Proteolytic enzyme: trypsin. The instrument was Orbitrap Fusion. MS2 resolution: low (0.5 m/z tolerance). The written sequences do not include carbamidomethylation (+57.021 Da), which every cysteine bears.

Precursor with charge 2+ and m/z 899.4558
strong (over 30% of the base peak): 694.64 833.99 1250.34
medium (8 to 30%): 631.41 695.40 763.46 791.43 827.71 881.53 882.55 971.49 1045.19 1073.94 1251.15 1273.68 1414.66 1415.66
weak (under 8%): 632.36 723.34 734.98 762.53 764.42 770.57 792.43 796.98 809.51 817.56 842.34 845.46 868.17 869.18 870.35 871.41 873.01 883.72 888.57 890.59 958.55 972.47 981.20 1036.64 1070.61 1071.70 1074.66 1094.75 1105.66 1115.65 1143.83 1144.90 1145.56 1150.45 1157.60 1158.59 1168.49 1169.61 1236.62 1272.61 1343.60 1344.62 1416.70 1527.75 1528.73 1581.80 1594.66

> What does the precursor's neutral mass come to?
1796.897 Da, where the mass equals 2 times (m/z − 1.00728).

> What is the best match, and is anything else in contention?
{"NGVIAADSVTFNYLEGK": "near certain, 99%"}

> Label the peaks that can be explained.
y(6) (723.34), y(7) (870.35), y(8) (971.49), y(8) M+1 (972.47), y(9) (1070.61), y(10) (1157.60), y(10) M+1 (1158.59), y(11) (1272.61), y(12) (1343.60), y(12) M+1 (1344.62), y(13) (1414.66), y(13) M+1 (1415.66), y(14) (1527.75), y(14) M+1 (1528.73)

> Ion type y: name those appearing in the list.
y6, y7, y8, y9, y10, y11, y12, y13 and y14.